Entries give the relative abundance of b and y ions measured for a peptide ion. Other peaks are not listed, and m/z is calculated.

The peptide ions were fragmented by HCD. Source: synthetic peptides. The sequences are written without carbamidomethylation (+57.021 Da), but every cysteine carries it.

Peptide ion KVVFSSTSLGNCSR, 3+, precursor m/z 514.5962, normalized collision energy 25
175.119	2	y1
262.151	4	y2
268.616	2	y4(2+)
297.127	4	y5(2+)
327.239	3	b3
353.669	9	y6(2+)
397.185	3	y7(2+)
422.182	8	y3
474.307	3	b4
536.225	18	y4
561.340	3	b5
593.246	100	y5
648.372	4	b6
706.330	16	y6
707.343	4	y13(2+)
749.419	6	b7
793.362	12	y7
836.451	21	b8
949.535	2	b9

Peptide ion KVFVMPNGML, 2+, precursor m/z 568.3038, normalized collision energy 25
132.102	61	y1
228.171	6	b2
263.142	18	y2
320.164	4	y3
351.704	1	b6(2+)
375.239	9	b3
408.725	10	b7(2+)
434.207	1	y4
437.236	44	b8(2+)
474.307	45	b4
502.756	17	b9(2+)
531.260	86	y5
605.348	67	b5
662.300	49	y6
702.401	4	b6
761.368	4	y7
816.444	11	b7
873.465	100	b8
908.437	2	y8
1004.506	64	b9

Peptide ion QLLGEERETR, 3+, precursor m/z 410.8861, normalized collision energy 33
175.119	26	y1
242.150	1	b2
276.167	27	y2
281.159	10	y4(2+)
345.680	41	y5(2+)
405.209	27	y3
410.201	5	y6(2+)
438.712	99	y7(2+)
495.254	100	y8(2+)
528.770	2	b9(2+)
551.796	12	y9(2+)

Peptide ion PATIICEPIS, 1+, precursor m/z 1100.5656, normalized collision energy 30
169.097	12	b2
219.134	4	y2
270.145	63	b3
316.187	48	y3
383.229	100	b4
445.229	5	y4
496.313	43	b5
605.260	6	y5
656.344	17	b6
718.344	3	y6
785.386	31	b7
882.439	9	b8
995.523	5	b9